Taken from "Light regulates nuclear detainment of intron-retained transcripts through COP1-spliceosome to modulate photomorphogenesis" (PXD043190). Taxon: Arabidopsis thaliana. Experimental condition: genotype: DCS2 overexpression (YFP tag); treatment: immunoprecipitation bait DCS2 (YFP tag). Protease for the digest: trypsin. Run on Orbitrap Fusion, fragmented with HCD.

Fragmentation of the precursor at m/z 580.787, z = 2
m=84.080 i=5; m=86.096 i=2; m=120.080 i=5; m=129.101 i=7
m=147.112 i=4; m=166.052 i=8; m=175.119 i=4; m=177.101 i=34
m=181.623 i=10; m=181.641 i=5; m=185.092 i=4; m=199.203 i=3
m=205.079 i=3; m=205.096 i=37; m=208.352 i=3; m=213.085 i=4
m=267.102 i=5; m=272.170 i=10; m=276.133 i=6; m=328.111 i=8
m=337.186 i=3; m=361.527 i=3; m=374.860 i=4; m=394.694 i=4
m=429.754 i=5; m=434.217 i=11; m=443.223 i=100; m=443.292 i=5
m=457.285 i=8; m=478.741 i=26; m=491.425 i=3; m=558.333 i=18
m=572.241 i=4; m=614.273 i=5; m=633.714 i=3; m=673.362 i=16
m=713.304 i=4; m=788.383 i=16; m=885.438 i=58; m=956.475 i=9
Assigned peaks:
175.12 y1 +R
272.17 y2 +P
457.29 y4 +GK
558.33 y5 +T
673.36 y6 +D
337.19 y6²⁺
788.38 y7 +D
394.69 y7²⁺
885.44 y8 +P
443.22 y8²⁺
956.48 y9 +A
478.74 y9²⁺
205.10 b2 +GF
276.13 b3 +A
434.22 y8-H2O²⁺
177.10 a2
185.09 internal PD-CO
213.09 internal PD
328.11 internal PDD
614.27 internal PDDTGK
84.08 Imm-K-NH3
120.08 Imm-F
Leading candidate: GFAPDDTGKPR (prob. 0.99)
Molecular formula: C50H77N15O17
Share of listed intensity explained: 83%
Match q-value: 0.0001
Source protein: Probable sphingolipid transporter spinster homolog 2 (At5g64500, Q9FLG8)
Position in protein: 235-245